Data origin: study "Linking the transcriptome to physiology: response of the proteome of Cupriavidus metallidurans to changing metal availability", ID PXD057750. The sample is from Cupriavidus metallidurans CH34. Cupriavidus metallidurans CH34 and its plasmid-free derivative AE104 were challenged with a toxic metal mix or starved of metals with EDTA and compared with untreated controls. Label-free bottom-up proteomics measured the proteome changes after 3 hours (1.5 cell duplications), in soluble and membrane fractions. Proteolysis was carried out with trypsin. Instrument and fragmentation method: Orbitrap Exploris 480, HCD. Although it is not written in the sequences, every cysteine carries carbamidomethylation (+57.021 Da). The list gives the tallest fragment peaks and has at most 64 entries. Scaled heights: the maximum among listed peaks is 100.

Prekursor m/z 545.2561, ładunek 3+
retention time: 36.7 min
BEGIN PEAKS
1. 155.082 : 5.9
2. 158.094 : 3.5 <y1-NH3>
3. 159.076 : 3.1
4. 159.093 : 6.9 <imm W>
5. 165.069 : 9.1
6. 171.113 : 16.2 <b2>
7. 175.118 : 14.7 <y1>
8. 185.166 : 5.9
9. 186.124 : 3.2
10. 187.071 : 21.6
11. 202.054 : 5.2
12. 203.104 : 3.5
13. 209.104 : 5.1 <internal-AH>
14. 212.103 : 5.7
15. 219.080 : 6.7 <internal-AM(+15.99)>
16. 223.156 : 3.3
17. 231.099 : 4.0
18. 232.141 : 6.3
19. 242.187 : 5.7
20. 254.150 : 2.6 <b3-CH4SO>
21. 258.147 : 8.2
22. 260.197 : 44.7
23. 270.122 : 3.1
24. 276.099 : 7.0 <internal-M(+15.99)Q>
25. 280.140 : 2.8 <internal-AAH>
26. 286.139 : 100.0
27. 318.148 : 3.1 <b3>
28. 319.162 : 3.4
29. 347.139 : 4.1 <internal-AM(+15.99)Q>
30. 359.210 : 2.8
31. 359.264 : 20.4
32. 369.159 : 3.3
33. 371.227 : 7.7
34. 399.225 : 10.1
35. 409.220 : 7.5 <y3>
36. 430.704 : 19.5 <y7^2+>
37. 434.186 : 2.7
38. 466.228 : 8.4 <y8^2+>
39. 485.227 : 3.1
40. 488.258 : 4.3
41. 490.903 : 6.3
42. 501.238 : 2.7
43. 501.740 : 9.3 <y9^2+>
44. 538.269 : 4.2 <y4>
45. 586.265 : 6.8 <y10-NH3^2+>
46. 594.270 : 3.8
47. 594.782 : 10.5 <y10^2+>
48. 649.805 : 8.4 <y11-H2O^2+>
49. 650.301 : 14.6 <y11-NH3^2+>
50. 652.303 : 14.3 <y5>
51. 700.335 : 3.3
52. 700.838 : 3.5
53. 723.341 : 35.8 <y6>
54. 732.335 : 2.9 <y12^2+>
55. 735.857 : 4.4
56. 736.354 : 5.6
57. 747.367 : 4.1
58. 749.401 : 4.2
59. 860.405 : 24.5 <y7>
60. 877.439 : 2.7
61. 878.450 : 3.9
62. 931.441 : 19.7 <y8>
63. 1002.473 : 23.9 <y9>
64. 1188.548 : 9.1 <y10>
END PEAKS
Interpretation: VAM(+15.99)QWAAHANEAYR
Chance of being right: 99%
Could also be: none in contention
Calculated monoisotopic mass: 1632.7467 Da; Error: -0.1 ppm; Share of listed intensity explained: 46%; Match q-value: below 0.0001; Organism: Cupriavidus metallidurans; Residues whose order the peaks leave open: V1-A2, A12-Y13